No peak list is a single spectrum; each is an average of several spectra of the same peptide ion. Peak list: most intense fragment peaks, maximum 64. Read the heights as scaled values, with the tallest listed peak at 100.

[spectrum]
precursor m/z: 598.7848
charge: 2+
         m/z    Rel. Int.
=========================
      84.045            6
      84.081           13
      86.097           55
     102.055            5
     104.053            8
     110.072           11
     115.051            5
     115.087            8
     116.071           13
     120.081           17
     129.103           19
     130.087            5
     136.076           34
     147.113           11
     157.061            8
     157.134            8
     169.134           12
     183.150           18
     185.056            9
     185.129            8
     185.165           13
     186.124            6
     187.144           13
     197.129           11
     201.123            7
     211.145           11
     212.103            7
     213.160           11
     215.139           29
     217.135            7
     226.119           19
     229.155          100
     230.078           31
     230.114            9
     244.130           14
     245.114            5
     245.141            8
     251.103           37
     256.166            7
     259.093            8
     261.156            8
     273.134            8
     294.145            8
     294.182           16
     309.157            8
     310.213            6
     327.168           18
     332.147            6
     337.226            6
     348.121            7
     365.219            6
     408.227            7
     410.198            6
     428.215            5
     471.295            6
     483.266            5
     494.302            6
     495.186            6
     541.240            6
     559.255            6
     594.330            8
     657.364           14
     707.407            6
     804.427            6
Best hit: NN(deam)YFYTVFK
Chance of being right: 65%
Runners-up: N(deam)NYFYTVFK, probability 35%
Localization is not certain.
Marked peaks, taking the likeliest candidate:
- 84.081: K-NH3 immonium
- 120.081: F immonium
- 129.103: y1-H2O
- 130.087: y1-NH3
- 136.076: Y immonium
- 147.113: y1
- 230.078: b2
- 294.182: y2
- 494.302: y4
- 657.364: y5
- 804.427: y6

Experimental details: organism=Escherichia coli. Fragmentation was carried out by HCD.